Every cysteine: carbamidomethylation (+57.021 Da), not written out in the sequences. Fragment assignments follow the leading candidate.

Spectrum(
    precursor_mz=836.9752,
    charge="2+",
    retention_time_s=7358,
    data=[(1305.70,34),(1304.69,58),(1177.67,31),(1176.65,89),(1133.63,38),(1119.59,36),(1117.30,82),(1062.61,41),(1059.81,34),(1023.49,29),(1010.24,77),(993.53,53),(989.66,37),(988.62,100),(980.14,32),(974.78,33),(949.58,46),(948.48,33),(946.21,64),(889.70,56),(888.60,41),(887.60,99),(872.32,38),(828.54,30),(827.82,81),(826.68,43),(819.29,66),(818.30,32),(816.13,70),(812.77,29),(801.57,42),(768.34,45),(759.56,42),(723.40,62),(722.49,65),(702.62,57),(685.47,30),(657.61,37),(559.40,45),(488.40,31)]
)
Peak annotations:
488.40 y4
559.40 y5
685.47 b8
702.62 y15²⁺
759.56 y7
827.82 prec-H2O²⁺
887.60 y9
888.60 y9 isotope
988.62 y10
989.66 y10 isotope
1119.59 y11
1176.65 y12
1177.67 y12 isotope
1304.69 y14
1305.70 y14 isotope
Putative peptide: VGIVGAGMTGATVASLLR
Estimated confidence: 99%
Could also be: none in contention
Monoisotopic mass: 1671.9342 Da
Precursor mass error: +1.0 ppm
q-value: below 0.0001
Measured neutral mass: 1671.936 Da
Stretches of unproven order: V1-I3, G5-A6, G10-A11, T12-V13, S15-R18

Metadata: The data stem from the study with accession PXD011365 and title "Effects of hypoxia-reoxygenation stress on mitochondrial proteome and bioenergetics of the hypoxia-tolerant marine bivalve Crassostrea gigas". Sample source (organism): Magallana gigas. Peptides were produced with trypsin as the protease. The experiment used CID for fragmentation. Low-resolution MS/MS; allow 0.5 m/z on fragment masses.